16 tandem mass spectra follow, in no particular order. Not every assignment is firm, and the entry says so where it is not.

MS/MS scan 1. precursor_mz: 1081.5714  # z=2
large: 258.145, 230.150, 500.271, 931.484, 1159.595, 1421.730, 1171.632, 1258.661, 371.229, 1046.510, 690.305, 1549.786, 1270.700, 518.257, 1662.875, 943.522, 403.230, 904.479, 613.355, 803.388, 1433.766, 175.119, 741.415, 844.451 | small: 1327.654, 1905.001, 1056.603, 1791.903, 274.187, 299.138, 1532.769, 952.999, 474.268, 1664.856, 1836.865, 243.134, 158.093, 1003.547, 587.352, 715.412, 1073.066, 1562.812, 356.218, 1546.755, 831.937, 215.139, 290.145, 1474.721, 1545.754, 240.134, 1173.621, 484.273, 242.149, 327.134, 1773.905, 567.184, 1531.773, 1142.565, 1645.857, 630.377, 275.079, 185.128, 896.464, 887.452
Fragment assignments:
175.119 → y1 +R
274.187 → y2 +V
403.230 → y3 +E
518.257 → y4 +D
690.305 → y6 +GD
803.388 → y7 +L
931.484 → y8 +K
1046.510 → y9 +D
1159.595 → y10 +L
1258.661 → y11 +V
1421.730 → y12 +Y
1549.786 → y13 +Q
1662.875 → y14 +L
831.937 → y14 2+
1791.903 → y15 +E
896.464 → y15 2+
1905.001 → y16 +L
952.999 → y16 2+
258.145 → b2 +(+57.02)-TV
371.229 → b3 +L
500.271 → b4 +E
613.355 → b5 +L
741.415 → b6 +Q
904.479 → b7 +Y
1003.547 → b8 +V
158.093 → y1-NH3
1142.565 → y10-NH3
1531.773 → y13-H2O
1532.769 → y13-NH3
1645.857 → y14-NH3
1773.905 → y15-H2O
240.134 → b2-H2O
887.452 → b7-NH3
230.150 → a2
1073.066 → prec-NH3 2+
215.139 → int LE-CO
242.149 → int LQ
243.134 → int LE
356.218 → int LEL
484.273 → int LELQ
Peptide: (+57.02)-TVLELQYVLDKLGDDEVR
Est. probability: 70%

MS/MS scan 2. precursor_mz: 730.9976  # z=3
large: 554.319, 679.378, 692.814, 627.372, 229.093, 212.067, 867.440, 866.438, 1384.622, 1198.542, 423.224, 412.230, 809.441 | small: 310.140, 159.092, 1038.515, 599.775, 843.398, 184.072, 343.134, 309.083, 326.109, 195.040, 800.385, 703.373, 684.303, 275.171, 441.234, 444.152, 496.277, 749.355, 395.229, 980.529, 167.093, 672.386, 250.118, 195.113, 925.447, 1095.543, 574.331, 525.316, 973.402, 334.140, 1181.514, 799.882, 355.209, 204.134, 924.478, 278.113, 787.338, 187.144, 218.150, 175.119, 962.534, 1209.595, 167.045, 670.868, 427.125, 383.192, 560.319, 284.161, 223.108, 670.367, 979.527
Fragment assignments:
204.134 → y1 +K(+57.02)
275.171 → y2 +A
412.230 → y3 +H
525.316 → y4 +I
672.386 → y5 +F
809.441 → y6 +H
924.478 → y7 +D
1038.515 → y8 +N
1198.542 → y9 +C(+57.02)
599.775 → y9 2+
1384.622 → y10 +W
692.814 → y10 2+
749.355 → y11 2+ +I
799.882 → y12 2+ +T
843.398 → y13 2+ +S
229.093 → b2 +NN
343.134 → b3 +N
1181.514 → y9-NH3
684.303 → y10-NH3 2+
212.067 → b2-NH3
326.109 → b3-NH3
159.092 → imm W
800.385 → y12 2+ iso1
Peptide: NNNYSTIWC(+57.02)NDHFIHAK(+57.02)
Est. probability: 60%
Could also be: NNNYSTIWC(+57.02)NDHFIH(+57.02)AK (10%)
The fragments leave the site open.

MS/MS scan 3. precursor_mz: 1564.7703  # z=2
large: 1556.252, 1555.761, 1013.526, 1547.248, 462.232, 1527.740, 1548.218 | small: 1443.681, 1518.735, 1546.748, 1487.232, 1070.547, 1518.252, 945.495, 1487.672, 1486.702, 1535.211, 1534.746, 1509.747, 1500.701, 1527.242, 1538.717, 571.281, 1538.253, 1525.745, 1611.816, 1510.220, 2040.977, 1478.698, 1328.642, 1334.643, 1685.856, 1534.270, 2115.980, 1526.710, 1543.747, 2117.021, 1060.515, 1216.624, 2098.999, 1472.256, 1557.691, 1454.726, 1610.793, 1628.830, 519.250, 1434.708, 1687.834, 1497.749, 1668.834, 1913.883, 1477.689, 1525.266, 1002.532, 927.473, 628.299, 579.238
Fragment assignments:
462.232 → y4
945.495 → y9
1060.515 → y10 +D
1216.624 → y11 +R
1628.830 → y15
2115.980 → y18 +WED(+57.02)
571.281 → b5
1013.526 → b9
1328.642 → b11 +WE
1500.701 → b12 +D(+57.02)
1477.689 → b26 2+
927.473 → y9-H2O
1610.793 → y15-H2O
1611.816 → y15-NH3
2098.999 → y18-NH3
1527.242 → y26-H2O 2+
1527.740 → y26-NH3 2+
1555.761 → prec-H2O 2+
1556.252 → prec-NH3 2+
Peptide: GELRDTILDWED(+57.02)SLPDRDLALADEASR
Est. probability: 20%
Could also be: GELRDTILDWEDSLPD(+57.02)RDLALADEASR (15%)
The fragments leave the site open.

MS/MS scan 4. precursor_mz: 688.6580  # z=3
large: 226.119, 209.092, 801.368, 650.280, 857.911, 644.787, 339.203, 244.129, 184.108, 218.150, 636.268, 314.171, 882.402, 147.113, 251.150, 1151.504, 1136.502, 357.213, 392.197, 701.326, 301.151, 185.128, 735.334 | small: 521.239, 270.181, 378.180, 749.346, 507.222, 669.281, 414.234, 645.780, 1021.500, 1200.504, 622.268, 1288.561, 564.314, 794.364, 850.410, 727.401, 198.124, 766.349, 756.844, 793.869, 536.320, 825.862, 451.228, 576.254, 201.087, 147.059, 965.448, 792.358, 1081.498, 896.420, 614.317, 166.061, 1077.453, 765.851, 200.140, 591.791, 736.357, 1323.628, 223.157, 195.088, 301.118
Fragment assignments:
147.113 → y1 +K
218.150 → y2 +A
378.180 → y3 +C(+57.02)
507.222 → y4 +E
636.268 → y5 +E
735.334 → y6 +V
882.402 → y7 +F
1200.504 → y10 +GNM(+15.99)
669.281 → y11 2+ +H
244.129 → b2 +DK
357.213 → b3 +L
614.317 → b5 +AE(+57.02)
727.401 → b6 +L
200.140 → y2-H2O
1136.502 → y10-CH4SO
226.119 → b2-H2O
339.203 → b3-H2O
Peptide: DKLAE(+57.02)LHGNM(+15.99)FVEEC(+57.02)AK
Est. probability: 45%
Could also be: (+57.02)-DKLAELHGNM(+15.99)FVEEC(+57.02)AK (5%); DK(+57.02)LAELHGNM(+15.99)FVEEC(+57.02)AK (5%)
The fragments leave the site open.

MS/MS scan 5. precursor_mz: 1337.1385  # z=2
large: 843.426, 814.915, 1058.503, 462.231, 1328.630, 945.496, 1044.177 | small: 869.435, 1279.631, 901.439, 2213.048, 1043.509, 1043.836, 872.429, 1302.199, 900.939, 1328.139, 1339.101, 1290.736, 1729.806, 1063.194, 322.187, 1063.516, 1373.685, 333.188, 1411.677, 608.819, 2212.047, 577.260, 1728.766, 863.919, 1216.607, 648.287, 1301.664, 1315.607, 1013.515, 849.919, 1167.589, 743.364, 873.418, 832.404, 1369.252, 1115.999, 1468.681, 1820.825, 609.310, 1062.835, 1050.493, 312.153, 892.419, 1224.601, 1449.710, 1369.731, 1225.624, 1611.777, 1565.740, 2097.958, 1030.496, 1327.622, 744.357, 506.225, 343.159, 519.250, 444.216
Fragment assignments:
333.188 → y3 +ASR
462.231 → y4 +E
577.260 → y5 +D
648.287 → y6 +A
832.404 → y8 +AL
945.496 → y9 +L
1216.607 → y11 +RD
608.819 → y11 2+
814.915 → y15 2+
900.939 → y16 2+ +D(+57.02)
1058.503 → y18 2+ +WE
1115.999 → y19 2+ +D
1279.631 → y22 2+ +TIL
744.357 → b6
1728.766 → b14
2212.047 → b19
444.216 → y4-H2O
743.364 → y7-H2O
1043.509 → y10-NH3
1411.677 → y13-NH3
1611.777 → y15-NH3
892.419 → y16-NH3 2+
2097.958 → y18-H2O
2213.048 → y19-H2O
312.153 → b3-H2O
1328.139 → prec-H2O 2+
1328.630 → prec-NH3 2+
901.439 → y16 2+ iso1
Peptide: DTILDWED(+57.02)SLPDRDLALADEASR
Est. probability: 25%
Could also be: DTILDWEDSLPD(+57.02)RDLALADEASR (25%); DTILDWE(+57.02)DSLPDRDLALADEASR (20%)
The fragments leave the site open.

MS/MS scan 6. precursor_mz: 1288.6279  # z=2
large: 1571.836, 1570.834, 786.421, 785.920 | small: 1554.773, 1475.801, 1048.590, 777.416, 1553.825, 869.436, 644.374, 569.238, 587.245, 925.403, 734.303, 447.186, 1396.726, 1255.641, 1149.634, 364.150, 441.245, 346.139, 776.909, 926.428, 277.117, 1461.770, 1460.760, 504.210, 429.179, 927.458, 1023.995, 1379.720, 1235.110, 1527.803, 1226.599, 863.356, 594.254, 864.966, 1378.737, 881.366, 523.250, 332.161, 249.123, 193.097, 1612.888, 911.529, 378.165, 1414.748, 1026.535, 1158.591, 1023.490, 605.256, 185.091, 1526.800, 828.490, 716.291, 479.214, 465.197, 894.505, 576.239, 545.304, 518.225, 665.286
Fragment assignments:
545.304 → y4
644.374 → y5 +V
828.490 → y7 +AL
364.150 → b3 +FDT
447.186 → b4 +T(-18.01)
594.254 → b5 +F
881.366 → b8 +ESA
911.529 → y8-CH4SO
1048.590 → y9-CH4SO
1149.634 → y10-CH4SO
1378.737 → y12-CH4SO
1475.801 → y13-CH4SO
346.139 → b3-H2O
429.179 → b4-H2O
576.239 → b5-H2O
863.356 → b8-H2O
Peptide: FDTT(-18.01)FESARPTQTHM(+15.99)ALVQLER
Est. probability: 20%
Could also be: FD(-18.01)TTFESARPTQTHM(+15.99)ALVQLER (5%)
The fragments leave the site open.

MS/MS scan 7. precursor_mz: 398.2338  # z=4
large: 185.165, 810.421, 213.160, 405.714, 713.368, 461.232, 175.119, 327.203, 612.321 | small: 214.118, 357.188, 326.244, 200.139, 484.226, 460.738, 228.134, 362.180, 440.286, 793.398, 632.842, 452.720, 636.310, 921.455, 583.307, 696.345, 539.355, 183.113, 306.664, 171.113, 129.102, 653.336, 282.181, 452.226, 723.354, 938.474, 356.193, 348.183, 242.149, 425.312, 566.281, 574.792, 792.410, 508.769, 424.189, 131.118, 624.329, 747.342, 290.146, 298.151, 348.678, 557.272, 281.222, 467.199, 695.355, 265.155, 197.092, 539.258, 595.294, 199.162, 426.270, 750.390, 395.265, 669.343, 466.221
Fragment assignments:
175.119 → y1 +R
290.146 → y2 +D
484.226 → y3 +H(+57.02)
612.321 → y4 +K
306.664 → y4 2+
713.368 → y5 +T
357.188 → y5 2+
810.421 → y6 +P
405.714 → y6 2+
938.474 → y7 +Q
583.307 → y9 2+ +NL
632.842 → y10 2+ +V
213.160 → b2 +LV
326.244 → b3 +I
425.312 → b4 +V
539.355 → b5 +N
466.221 → y3-H2O
467.199 → y3-NH3
595.294 → y4-NH3
298.151 → y4-NH3 2+
695.355 → y5-H2O
696.345 → y5-NH3
348.183 → y5-H2O 2+
348.678 → y5-NH3 2+
792.410 → y6-H2O
793.398 → y6-NH3
921.455 → y7-NH3
460.738 → y7-H2O 2+
461.232 → y7-NH3 2+
574.792 → y9-NH3 2+
624.329 → y10-NH3 2+
185.165 → a2
200.139 → int NL-CO
214.118 → int VN
228.134 → int NL
242.149 → int LQ
327.203 → int IVN
356.193 → int NLQ
426.270 → int VIVN
440.286 → int IVNL
539.258 → int TKH(+57.02)D
636.310 → int PTKH(+57.02)D
Peptide: LVIVNLQPTKH(+57.02)DR
Est. probability: 75%

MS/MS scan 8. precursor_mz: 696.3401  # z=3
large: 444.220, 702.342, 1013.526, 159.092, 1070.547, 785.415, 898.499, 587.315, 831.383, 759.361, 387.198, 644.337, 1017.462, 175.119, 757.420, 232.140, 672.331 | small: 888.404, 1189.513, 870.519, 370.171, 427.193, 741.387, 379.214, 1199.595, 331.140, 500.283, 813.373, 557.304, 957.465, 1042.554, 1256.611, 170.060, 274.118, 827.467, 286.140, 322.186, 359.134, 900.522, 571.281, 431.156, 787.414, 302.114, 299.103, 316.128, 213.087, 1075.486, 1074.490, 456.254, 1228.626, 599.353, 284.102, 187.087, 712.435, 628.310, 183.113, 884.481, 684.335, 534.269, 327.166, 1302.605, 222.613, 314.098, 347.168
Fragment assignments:
175.119 → y1 +R
387.198 → y3 +PD
500.283 → y4 +L
587.315 → y5 +S
702.342 → y6 +D
831.383 → y7 +E
1017.462 → y8 +W
1189.513 → y9 +D(+57.02)
1302.605 → y10 +L
456.254 → b4
571.281 → b5 +D
672.331 → b6 +T
785.415 → b7 +I
898.499 → b8 +L
1070.547 → b9 +D(+57.02)
370.171 → y3-NH3
684.335 → y6-H2O
813.373 → y7-H2O
644.337 → a6
757.420 → a7
1042.554 → a9
213.087 → int PD
286.140 → int LD(+57.02)
316.128 → int WE
331.140 → int D(+57.02)W-CO
359.134 → int D(+57.02)W
431.156 → int WED
159.092 → imm W
Peptide: GELRDTILD(+57.02)WEDSLPDR
Est. probability: 70%

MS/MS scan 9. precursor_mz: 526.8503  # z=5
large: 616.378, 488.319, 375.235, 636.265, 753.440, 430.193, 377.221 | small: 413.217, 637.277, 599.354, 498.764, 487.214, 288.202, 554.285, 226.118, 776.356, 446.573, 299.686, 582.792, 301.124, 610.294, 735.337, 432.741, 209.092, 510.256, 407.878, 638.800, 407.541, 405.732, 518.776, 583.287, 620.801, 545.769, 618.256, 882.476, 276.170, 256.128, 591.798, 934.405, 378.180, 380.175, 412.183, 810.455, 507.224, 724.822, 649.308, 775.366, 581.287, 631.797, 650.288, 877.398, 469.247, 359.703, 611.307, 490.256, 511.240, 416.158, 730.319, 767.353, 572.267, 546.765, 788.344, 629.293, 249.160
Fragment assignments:
288.202 → y2 +LR
375.235 → y3 +S
488.319 → y4 +L
616.378 → y5 +Q
753.440 → y6 +H
377.221 → y6 2+
882.476 → y7 +E
498.764 → y8 2+ +N
620.801 → y10 2+ +DE
735.337 → y12 2+ +DN
487.214 → b4
934.405 → b7 +YHF
581.287 → b9 2+ +KV
638.800 → b10 2+ +D
599.354 → y5-NH3
299.686 → y5-H2O 2+
432.741 → y7-H2O 2+
490.256 → y8-NH3 2+
554.285 → y9-H2O 2+
776.356 → y13-NH3 2+
276.170 → int FK
416.158 → int DYH
Peptide: (+57.02)-ADKDYHFKVDNDENEHQLSLR
Est. probability: 40%
Could also be: ADKDYHFK(+57.02)VDNDENEHQLSLR (10%); ADKDYH(+57.02)FKVDNDENEHQLSLR (10%)
The fragments leave the site open.

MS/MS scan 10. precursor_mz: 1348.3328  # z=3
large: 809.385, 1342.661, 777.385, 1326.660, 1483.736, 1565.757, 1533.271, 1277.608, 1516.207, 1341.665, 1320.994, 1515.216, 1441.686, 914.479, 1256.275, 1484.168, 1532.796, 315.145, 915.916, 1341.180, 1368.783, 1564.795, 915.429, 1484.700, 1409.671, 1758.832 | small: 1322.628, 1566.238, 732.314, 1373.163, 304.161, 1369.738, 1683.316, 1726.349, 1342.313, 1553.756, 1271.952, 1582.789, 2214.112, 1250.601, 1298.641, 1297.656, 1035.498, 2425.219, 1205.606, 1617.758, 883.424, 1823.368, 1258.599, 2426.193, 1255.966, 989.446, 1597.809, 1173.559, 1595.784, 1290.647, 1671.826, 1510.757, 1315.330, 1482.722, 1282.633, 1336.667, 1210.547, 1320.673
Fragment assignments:
304.161 → y2 +ER
1617.758 → y13
809.385 → y13 2+
915.429 → y15 2+ +PD
1173.559 → y21 2+
1258.599 → y23 2+ +GI
1322.628 → y25 2+ +GA
1373.163 → y26 2+ +T
1441.686 → y27 2+ +H
1515.216 → y28 2+ +F
1671.826 → y31 2+ +S(+27.99)VV
1758.832 → y33 2+ +SS
1277.608 → y35 3+ +WQ
1298.641 → b11
2214.112 → b22
2426.193 → b24 +PD
1510.757 → b29 2+
1553.756 → y13-CH4SO
777.385 → y13-CH4SO 2+
883.424 → y15-CH4SO 2+
1342.313 → prec-H2O 3+
1342.661 → prec-NH3 3+
Peptide: LVWQSSS(+27.99)VVFHTGAGISTASGIPDFRGPHGVWTM(+15.99)EER
Est. probability: 15%
Could also be: LVWQS(+27.99)SSVVFHTGAGISTASGIPDFRGPHGVWTM(+15.99)EER (10%); LVWQSS(+27.99)SVVFHTGAGISTASGIPDFRGPHGVWTM(+15.99)EER (10%)
The fragments leave the site open.

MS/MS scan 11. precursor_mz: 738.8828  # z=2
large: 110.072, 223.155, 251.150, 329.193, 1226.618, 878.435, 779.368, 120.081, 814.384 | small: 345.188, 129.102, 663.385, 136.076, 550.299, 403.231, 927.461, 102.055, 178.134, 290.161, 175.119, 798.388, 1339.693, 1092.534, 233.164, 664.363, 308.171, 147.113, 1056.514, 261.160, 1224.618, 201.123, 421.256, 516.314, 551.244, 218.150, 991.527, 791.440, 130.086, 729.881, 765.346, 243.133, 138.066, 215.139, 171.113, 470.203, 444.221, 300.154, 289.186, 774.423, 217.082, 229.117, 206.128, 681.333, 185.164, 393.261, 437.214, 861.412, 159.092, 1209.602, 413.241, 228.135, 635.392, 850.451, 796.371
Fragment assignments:
175.119 → y1 +R
329.193 → y3 +GP
444.221 → y4 +D
814.384 → y7 +PAW(+15.99)
927.461 → y8 +I
1056.514 → y9 +E
1226.618 → y11 +GL
1339.693 → y12 +L
251.150 → b2 +HL
308.171 → b3 +G
421.256 → b4 +L
550.299 → b5 +E
663.385 → b6 +I
796.371 → y7-H2O
290.161 → b3-H2O
223.155 → a2
393.261 → a4
635.392 → a6
729.881 → prec-H2O 2+
171.113 → int LG
215.139 → int LE-CO
243.133 → int LE
300.154 → int GLE
413.241 → int LGLE
102.055 → imm E
110.072 → imm H
159.092 → imm W
Peptide: HLGLEIPAW(+15.99)DGPR
Est. probability: 60%
Could also be: HLGLEIP(+15.99)AWDGPR (10%)
The fragments leave the site open.

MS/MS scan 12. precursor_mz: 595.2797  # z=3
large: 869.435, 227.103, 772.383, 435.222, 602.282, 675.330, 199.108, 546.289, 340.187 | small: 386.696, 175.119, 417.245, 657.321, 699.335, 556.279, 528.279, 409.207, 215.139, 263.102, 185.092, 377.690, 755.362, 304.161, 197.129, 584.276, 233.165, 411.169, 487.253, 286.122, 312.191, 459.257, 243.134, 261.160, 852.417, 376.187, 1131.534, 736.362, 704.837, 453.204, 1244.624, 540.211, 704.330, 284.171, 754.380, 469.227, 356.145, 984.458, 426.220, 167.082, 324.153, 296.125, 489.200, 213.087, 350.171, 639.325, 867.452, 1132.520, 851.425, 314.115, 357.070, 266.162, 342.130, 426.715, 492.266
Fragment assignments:
175.119 → y1 +R
304.161 → y2 +E
417.245 → y3 +L
546.289 → y4 +E
675.330 → y5 +E
772.383 → y6 +P
386.696 → y6 2+
869.435 → y7 +P
435.222 → y7 2+
984.458 → y8 +D
1131.534 → y9 +F
1244.624 → y10 +I
314.115 → b3 +C(+39.99)GL
411.169 → b4 +P
540.211 → b5 +E
528.279 → y4-H2O
657.321 → y5-H2O
755.362 → y6-NH3
377.690 → y6-H2O 2+
851.425 → y7-H2O
852.417 → y7-NH3
426.220 → y7-H2O 2+
286.122 → a3
185.092 → int DP-CO
199.108 → int PE-CO
213.087 → int DP
215.139 → int EI-CO
227.103 → int PE
233.165 → int IF-CO
243.134 → int EI
261.160 → int IF
263.102 → int FD
324.153 → int PPE
340.187 → int LPE
356.145 → int PEE
376.187 → int IFD
469.227 → int PEEL
487.253 → int PEIF
602.282 → int PEIFD
699.335 → int PEIFDP
Peptide: C(+39.99)GLPEIFDPPEELER
Est. probability: 70%

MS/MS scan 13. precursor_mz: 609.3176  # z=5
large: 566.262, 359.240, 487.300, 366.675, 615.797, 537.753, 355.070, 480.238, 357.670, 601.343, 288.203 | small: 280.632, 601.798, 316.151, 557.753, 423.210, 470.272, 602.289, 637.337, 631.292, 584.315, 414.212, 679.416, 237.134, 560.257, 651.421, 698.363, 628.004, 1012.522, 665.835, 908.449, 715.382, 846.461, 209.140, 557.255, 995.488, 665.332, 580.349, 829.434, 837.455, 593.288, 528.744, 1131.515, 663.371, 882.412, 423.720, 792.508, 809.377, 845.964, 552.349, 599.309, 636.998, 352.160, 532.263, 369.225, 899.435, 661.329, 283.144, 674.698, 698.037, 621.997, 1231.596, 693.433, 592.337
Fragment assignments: nothing assigned
Peptide: none found

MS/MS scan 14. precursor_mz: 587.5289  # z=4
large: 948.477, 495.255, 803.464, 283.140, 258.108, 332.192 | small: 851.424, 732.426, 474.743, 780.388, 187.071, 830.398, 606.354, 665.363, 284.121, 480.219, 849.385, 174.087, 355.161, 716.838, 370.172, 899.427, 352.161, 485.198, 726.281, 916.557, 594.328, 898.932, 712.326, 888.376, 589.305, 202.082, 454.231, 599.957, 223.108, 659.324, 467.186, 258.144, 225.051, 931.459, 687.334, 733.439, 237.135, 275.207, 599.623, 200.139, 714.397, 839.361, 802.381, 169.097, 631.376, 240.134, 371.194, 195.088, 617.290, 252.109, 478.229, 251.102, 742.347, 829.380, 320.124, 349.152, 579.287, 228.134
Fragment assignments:
332.192 → y3 +GQK
495.255 → y4 +Y
594.328 → y5 +V
665.363 → y6 +A
780.388 → y7 +D
851.424 → y8 +A
948.477 → y9 +P
474.743 → y9 2+
659.324 → y13 2+
716.838 → y14 2+ +D
478.229 → y14 3+
830.398 → y17 2+ +GGL
898.932 → y18 2+ +H
599.623 → y18 3+
202.082 → b2 +NS
258.144 → y2-NH3
931.459 → y9-NH3
174.087 → a2
169.097 → int PA
187.071 → int AD
195.088 → int HG
223.108 → int SY-CO
228.134 → int GGL
237.135 → int VH
251.102 → int SY
252.109 → int HGG
258.108 → int ADA
283.140 → int N(-17.03)GK
284.121 → int PAD
349.152 → int YGQ
355.161 → int PADA
370.172 → int SN(-17.03)GK
454.231 → int PADAV
617.290 → int PADAVY
599.957 → y18 3+ iso1
899.427 → y18 2+ iso1
Peptide: NSSYVHGGLDSN(-17.03)GKPADAVYGQK
Est. probability: 70%

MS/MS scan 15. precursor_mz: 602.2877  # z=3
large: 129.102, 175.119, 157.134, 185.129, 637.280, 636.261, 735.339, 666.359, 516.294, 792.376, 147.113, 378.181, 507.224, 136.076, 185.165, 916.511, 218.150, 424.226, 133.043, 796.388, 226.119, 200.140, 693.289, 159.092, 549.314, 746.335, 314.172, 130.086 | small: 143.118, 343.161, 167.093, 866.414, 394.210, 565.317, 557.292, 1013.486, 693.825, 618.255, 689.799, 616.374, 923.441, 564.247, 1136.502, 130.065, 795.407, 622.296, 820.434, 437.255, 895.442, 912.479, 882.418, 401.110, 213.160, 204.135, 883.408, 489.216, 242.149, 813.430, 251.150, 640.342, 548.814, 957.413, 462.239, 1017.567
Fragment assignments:
147.113 → y1 +K
218.150 → y2 +A
378.181 → y3 +C(+57.02)
507.224 → y4 +E
636.261 → y5 +E
735.339 → y6 +V
564.247 → y9 2+ +NMF
689.799 → y11 2+ +H(+57.02)G
746.335 → y12 2+ +L
185.129 → b2 +LA
314.172 → b3 +E
923.441 → b8
129.102 → y1-H2O
130.086 → y1-NH3
200.140 → y2-H2O
489.216 → y4-H2O
618.255 → y5-H2O
157.134 → a2
895.442 → a8
133.043 → imm C(cam)
Peptide: LAELH(+57.02)GNMFVEEC(+57.02)AK
Est. probability: 40%
Could also be: LAELHGNM(+57.02)FVEEC(+57.02)AK (30%)
The fragments leave the site open.

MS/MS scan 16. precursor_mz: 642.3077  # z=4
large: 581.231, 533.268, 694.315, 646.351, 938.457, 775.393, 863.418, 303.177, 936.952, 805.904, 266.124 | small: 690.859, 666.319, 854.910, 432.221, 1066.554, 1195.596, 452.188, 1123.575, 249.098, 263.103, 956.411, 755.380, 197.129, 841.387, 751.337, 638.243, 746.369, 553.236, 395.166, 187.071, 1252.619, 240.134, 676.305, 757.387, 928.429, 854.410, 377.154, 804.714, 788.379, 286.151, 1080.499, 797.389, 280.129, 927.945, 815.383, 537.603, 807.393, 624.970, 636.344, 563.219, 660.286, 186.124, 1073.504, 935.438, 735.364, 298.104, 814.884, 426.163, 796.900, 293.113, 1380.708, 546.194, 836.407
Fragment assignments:
303.177 → y2 +QR
432.221 → y3 +E
533.268 → y4 +T
646.351 → y5 +I
775.393 → y6 +E
938.457 → y7 +Y
1066.554 → y8 +K
1195.596 → y9 +E
1380.708 → y10 +K(+57.02)
690.859 → y10 2+
755.380 → y11 2+ +E
805.904 → y12 2+ +T
537.603 → y12 3+
863.418 → y13 2+ +D
936.952 → y14 2+ +F
624.970 → y14 3+
266.124 → b2 +HQ
395.166 → b3 +E
452.188 → b4 +G
581.231 → b5 +E
694.315 → b6 +I
841.387 → b7 +F
956.411 → b8 +D
814.884 → b13 2+
286.151 → y2-NH3
757.387 → y6-H2O
746.369 → y11-H2O 2+
796.900 → y12-H2O 2+
797.389 → y12-NH3 2+
854.410 → y13-H2O 2+
854.910 → y13-NH3 2+
927.945 → y14-H2O 2+
249.098 → b2-NH3
377.154 → b3-H2O
563.219 → b5-H2O
676.305 → b6-H2O
553.236 → a5
666.319 → a6
187.071 → int EG
263.103 → int FD
293.113 → int YE
815.383 → b13 2+ iso1
Peptide: HQEGEIFDTEK(+57.02)EKYEITEQR
Est. probability: 55%
Could also be: HQEGEIFDTEKEK(+57.02)YEITEQR (15%); HQEGEIFDTEKE(+57.02)KYEITEQR (5%)
The fragments leave the site open.

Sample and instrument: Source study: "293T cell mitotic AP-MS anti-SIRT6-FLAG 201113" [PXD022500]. The sample analysed here came from Homo sapiens. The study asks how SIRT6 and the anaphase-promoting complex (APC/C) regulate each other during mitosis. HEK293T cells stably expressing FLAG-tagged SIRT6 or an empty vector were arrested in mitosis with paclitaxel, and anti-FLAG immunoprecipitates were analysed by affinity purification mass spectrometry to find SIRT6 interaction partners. Sample conditions: strain: HEK293T; material: cells; treatment: paclitaxel (mitotic arrest); time: mitosis; medium: DMEM with 10% fetal bovine serum; extract: anti-FLAG immunoprecipitation, in-gel digest. The protease here was trypsin. Run on Q Exactive HF, fragmented with HCD.